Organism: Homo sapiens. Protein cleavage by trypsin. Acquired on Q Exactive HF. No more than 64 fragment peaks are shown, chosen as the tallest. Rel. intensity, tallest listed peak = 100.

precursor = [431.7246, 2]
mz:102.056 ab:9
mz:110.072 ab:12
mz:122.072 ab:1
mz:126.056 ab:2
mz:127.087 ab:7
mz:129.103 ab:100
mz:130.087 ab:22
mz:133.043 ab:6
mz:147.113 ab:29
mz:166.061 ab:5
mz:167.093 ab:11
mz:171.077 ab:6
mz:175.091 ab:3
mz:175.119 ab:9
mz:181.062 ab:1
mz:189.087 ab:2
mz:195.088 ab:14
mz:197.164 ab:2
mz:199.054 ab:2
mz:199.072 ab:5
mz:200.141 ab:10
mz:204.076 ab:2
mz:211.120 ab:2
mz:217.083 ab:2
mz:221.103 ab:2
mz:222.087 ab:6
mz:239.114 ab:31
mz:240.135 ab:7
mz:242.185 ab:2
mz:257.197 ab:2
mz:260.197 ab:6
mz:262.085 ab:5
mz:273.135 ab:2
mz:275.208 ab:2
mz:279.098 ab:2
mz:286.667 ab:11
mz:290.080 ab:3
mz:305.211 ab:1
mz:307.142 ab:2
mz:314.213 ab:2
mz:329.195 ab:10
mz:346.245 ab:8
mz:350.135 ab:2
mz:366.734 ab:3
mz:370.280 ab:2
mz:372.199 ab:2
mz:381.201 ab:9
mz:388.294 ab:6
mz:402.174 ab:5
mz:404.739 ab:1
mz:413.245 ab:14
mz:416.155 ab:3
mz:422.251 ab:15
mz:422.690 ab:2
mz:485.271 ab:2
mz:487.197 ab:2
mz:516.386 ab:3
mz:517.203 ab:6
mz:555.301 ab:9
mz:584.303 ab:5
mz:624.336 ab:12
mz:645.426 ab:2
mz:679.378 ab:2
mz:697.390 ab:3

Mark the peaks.
147.113 [y1 +K] | 275.208 [y2 +K] | 346.245 [y3 +A] | 624.336 [y5 +YD] | 381.201 [y6++ +H] | 239.114 [b2 +TH] | 402.174 [b3 +Y] | 517.203 [b4 +D] | 129.103 [y1-H2O] | 130.087 [y1-NH3] | 257.197 [y2-H2O] | 372.199 [y6-H2O++] | 221.103 [b2-H2O] | 211.120 [a2] | 350.135 [internal YDA] | 416.155 [internal HYD] | 487.197 [internal HYDA] | 110.072 [imm. H]

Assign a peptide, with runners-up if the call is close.
1. THYDAKK 99%